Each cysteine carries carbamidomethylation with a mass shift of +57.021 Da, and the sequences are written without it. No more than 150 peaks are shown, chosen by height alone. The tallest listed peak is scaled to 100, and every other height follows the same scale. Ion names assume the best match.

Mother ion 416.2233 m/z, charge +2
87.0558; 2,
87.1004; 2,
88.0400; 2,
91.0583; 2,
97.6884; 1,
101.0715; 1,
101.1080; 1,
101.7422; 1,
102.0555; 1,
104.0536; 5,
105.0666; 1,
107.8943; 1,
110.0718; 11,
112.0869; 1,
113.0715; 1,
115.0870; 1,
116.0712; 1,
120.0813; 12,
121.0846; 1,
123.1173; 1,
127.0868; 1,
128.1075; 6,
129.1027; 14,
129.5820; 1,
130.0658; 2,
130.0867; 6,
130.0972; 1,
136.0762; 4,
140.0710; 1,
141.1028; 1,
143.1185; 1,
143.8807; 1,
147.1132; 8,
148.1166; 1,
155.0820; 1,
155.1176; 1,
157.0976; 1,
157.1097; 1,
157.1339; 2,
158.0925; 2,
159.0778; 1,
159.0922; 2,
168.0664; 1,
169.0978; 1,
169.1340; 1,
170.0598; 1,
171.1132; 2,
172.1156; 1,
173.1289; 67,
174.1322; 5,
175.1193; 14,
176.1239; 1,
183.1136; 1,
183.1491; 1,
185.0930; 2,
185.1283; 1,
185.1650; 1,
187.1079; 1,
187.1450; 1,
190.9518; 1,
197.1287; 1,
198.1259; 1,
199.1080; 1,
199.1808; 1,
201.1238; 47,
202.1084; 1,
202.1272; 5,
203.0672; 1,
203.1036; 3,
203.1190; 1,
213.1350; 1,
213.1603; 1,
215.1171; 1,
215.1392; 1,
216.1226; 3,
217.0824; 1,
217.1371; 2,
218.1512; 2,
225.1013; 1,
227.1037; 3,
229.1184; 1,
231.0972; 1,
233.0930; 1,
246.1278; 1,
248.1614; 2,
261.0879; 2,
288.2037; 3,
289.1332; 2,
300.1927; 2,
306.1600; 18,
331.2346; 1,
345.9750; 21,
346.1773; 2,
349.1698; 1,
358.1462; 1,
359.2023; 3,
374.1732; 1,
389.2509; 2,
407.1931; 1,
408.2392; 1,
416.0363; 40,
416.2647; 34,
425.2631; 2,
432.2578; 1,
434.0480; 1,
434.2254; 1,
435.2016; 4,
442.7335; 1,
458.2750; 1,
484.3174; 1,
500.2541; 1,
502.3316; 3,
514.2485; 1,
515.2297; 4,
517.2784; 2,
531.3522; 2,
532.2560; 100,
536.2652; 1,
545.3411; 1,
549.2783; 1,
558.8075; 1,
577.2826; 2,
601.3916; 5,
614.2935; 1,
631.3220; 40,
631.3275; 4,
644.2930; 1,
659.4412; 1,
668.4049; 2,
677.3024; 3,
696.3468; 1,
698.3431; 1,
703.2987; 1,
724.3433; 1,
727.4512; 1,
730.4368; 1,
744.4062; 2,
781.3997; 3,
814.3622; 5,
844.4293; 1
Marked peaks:
* 102.0555 = E immonium
* 104.0536 = M immonium
* 112.0869 = R-NH3 immonium
* 157.1097 = y1-H2O+
* 158.0925 = y1-NH3+
* 169.1340 = internal VP-CO
* 173.1289 = a2+
* 174.1322 = a2+ 13C
* 175.1193 = y1+
* 176.1239 = y1+ 13C
* 183.1136 = b2-H2O+
* 185.1650 = internal IV-CO
* 197.1287 = internal VP
* 199.1080 = internal PE-CO
* 201.1238 = b2+
* 202.1272 = b2+ 13C
* 213.1603 = internal IV
* 227.1037 = internal PE
* 289.1332 = y2-NH3+
* 300.1927 = b3+
* 306.1600 = y2+
* 358.1462 = internal PEM
* 435.2016 = y3+
* 514.2485 = y4-H2O+
* 515.2297 = y4-NH3+
* 532.2560 = y4+
* 614.2935 = y5-NH3+
* 631.3220 = y5+
* 744.4062 = y6+
Ranked matches:
1) SIVPEMR, confident, 99%
Mods: none
Calculated monoisotopic mass: 830.4320 Da
Mass error: +0.0 ppm
Explained intensity: 54%
Species: Enterobacter cloacae

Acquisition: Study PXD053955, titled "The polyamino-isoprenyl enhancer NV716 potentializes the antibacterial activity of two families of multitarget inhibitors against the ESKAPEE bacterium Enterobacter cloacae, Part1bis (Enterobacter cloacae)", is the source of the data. Taxonomy: Enterobacter cloacae. Sample conditions: strain: ATCC 23355; material: cell lysate; extract: streptavidin enrichment of click-labelled proteins. Enzymatic digestion was performed using trypsin. Acquired on Q Exactive Plus. Multiply charged fragments may be listed at their singly charged m/z, since the data were charge-deconvoluted.